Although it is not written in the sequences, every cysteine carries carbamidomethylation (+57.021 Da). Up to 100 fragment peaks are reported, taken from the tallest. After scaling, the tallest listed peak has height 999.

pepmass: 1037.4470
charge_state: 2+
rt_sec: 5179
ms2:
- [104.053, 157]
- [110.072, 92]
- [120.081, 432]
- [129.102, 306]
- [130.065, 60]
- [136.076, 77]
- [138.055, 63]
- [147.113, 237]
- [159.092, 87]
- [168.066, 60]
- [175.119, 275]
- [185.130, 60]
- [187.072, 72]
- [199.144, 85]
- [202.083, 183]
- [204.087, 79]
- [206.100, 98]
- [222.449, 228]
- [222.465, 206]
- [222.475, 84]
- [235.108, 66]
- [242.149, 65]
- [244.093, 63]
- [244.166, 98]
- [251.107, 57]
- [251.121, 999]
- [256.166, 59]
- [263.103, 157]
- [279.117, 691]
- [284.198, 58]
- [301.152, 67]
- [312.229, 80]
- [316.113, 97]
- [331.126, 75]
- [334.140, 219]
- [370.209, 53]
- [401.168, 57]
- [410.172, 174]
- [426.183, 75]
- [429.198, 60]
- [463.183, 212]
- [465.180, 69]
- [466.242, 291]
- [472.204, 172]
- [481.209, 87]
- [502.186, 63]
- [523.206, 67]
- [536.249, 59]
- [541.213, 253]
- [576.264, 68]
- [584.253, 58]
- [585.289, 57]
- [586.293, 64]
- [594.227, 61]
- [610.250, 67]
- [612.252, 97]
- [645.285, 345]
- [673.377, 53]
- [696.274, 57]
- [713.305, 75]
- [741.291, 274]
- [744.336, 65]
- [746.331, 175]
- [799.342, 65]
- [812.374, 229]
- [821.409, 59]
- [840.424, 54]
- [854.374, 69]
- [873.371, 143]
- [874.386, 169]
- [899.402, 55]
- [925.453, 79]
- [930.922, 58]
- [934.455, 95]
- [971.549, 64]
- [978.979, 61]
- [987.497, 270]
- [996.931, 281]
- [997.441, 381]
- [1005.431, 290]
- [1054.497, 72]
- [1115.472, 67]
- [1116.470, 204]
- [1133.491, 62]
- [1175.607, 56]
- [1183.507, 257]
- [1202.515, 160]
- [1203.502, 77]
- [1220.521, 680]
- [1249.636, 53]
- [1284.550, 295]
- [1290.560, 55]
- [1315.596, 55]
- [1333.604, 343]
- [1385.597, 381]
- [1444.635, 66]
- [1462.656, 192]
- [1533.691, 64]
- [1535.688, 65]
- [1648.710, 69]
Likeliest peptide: MFFDAELSQMQTHVSDTS (near certain)
PTMs: none; Theoretical neutral mass: 2072.8819 Da; Intensity explained: 53%; Backbone bonds with an ion: 11 of 17; Protein: Keratin, type II cytoskeletal 5 (KRT5, P13647); Residues: 305-322; Stretches of unproven order: M1-F2, H13-S18
Peak identities:
immonium M: 104.05
immonium H: 110.07
immonium F: 120.08
internal DA: 187.07
internal FD-CO: 235.11
a2: 251.12
internal FD: 263.10
b2: 279.12
internal DAE: 316.11
internal FDA: 334.14
internal FFD: 410.17
b3: 426.18
internal DAEL: 429.20
internal FDAE: 463.18
internal QTHV: 466.24
internal FFDA: 481.21
b4-H2O: 523.21
b4: 541.21
a5: 584.25
b5: 612.25
y6: 645.29
b6: 741.29
y7: 746.33
b7: 854.37
y8: 874.39
y9: 1005.43
y10-H2O: 1115.47
y10-NH3: 1116.47
y10: 1133.49
y11-H2O: 1202.52
y11-NH3: 1203.50
y11: 1220.52
y12-H2O: 1315.60
y12: 1333.60
y13-H2O: 1444.64
y13: 1462.66
y14: 1533.69
y15: 1648.71

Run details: The sample was obtained from Homo sapiens. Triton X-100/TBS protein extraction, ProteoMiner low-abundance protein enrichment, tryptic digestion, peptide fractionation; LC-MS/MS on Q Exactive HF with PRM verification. Recorded for this sample: material: bladder tissue; method: LC-MS/MS, Q Exactive HF. The fragmentation method was HCD.